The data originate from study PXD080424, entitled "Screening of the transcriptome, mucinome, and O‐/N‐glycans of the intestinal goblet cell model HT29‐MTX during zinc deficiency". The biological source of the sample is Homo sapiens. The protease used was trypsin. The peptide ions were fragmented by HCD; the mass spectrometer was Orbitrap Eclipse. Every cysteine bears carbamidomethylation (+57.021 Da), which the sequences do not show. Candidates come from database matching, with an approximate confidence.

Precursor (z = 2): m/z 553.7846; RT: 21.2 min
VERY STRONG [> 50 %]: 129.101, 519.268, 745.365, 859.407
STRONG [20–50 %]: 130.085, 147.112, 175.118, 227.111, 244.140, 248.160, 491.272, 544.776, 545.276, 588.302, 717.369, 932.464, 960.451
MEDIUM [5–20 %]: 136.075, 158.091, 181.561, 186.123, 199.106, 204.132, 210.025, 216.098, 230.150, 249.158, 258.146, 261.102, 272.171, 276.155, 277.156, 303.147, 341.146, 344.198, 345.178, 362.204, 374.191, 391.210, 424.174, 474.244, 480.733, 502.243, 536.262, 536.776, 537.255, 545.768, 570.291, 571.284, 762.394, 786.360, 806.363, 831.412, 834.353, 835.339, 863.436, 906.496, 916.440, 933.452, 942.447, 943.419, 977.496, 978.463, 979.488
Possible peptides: {"SRFQPENTK": "99%"}
Protein: Glia-derived nexin (SERPINE2, P07093) | Location: 195-203 | Taxon: Homo sapiens | Precursor neutral mass: 1105.555 Da | Stretches of unproven order: S1-R2, P5-E6
Explained peaks: 147.112 (y1); 248.160 (y2); 362.204 (y3); 588.302 (y5); 863.436 (y7); 244.140 (b2); 391.210 (b3); 519.268 (b4); 745.365 (b6); 859.407 (b7); 960.451 (b8); 480.733 (b8^2); 129.101 (y1-18); 130.085 (y1-17); 230.150 (y2-18); 344.198 (y3-18); 345.178 (y3-17); 570.291 (y5-18); 227.111 (b2-17); 502.243 (b4-17); 942.447 (b8-18); 943.419 (b8-17); 491.272 (a4); 717.369 (a6); 831.412 (a7); 932.464 (a8); 544.776 (prec-18^2); 545.276 (prec-17^2); 216.098 (NT internal); 341.146 (PEN internal)